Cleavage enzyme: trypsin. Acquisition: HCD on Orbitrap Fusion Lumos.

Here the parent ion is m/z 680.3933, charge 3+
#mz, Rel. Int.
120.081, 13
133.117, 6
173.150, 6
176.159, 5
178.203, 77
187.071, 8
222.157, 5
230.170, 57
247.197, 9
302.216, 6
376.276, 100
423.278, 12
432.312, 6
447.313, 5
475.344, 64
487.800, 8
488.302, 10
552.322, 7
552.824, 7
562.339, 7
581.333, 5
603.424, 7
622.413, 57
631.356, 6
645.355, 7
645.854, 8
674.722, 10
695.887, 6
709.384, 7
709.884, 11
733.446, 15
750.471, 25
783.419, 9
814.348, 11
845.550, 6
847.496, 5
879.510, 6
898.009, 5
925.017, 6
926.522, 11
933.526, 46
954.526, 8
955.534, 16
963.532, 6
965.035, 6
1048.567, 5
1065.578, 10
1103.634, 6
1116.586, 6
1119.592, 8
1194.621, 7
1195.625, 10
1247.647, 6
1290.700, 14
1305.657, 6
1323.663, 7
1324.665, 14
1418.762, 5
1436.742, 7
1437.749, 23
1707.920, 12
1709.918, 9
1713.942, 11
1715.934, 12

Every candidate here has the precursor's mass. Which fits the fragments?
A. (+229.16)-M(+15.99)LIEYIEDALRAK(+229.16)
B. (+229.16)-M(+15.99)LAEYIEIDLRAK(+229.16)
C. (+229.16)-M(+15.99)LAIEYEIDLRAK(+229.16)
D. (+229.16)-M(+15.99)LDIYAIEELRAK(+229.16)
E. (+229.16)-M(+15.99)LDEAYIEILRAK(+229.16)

Answer: D
Ion types: b and y; matched: 6 for A, 6 for B, 6 for C, 11 for D and 6 for E.

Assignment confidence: good
Identified fragments:
ion	m/z
y1+	376.276
y2+	447.313
y3+	603.424
y3++	302.216
y5+	845.550
y5++	423.278
y6++	487.800
b7+	1065.578
b8+	1194.621
b9+	1323.663
b10+	1436.742
b9-H2O+	1305.657
b10-H2O+	1418.762
prec-NH3+++	674.722
tag ion	230.170
b8+ M+1	1195.625